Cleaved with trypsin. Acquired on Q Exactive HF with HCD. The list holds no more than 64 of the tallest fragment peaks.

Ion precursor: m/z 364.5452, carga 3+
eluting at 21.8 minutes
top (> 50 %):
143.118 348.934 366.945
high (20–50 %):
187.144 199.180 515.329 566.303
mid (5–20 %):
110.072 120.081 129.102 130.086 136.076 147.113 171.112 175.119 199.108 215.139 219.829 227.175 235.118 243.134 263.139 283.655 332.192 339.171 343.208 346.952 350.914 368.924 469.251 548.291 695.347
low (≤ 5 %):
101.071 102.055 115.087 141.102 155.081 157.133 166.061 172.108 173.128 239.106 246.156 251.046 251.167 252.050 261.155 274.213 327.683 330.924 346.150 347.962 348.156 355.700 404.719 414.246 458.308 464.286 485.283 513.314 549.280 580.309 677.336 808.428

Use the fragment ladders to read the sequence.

With a charge of 3+, the precursor at m/z 364.5452 amounts to 1090.614 Da as a neutral molecule.

The y ladder begins at 19.018 (water plus a proton) and is read from the C-terminus:
y1 147.113: +128.095 = K
y2 261.155: +114.042 = N
y3 332.192: +71.037 = A
y4 469.251: +137.059 = H
y5 566.303: +97.052 = P
y6 695.347: +129.044 = E
y7 808.428: +113.081 = L/I
From the last y ion up to MH+: 283.19 = a gap (residues unknown)

Combined: [283.19 Da]LEPHANK. These steps give only the mass of each gap. L is written for L/I.

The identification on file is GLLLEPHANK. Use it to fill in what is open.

Gap 283.19 -> GLL (283.190)
The whole peptide comes to 1090.613 Da, against 1090.614 measured.

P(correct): 99%
Peak assignments: E immonium at 102.055 | H immonium at 110.072 | y1-H2O at 129.102 | y1-NH3 at 130.086 | a2 at 143.118 | y1 at 147.113 | b2 at 171.112 | y2 at 261.155 | y5^2+ at 283.655 | y3 at 332.192 | y6-H2O^2+ at 339.171 | y7^2+ at 404.719 | y4 at 469.251 | y5-NH3 at 549.280 | y5 at 566.303 | y6-H2O at 677.336 | y6 at 695.347 | y7 at 808.428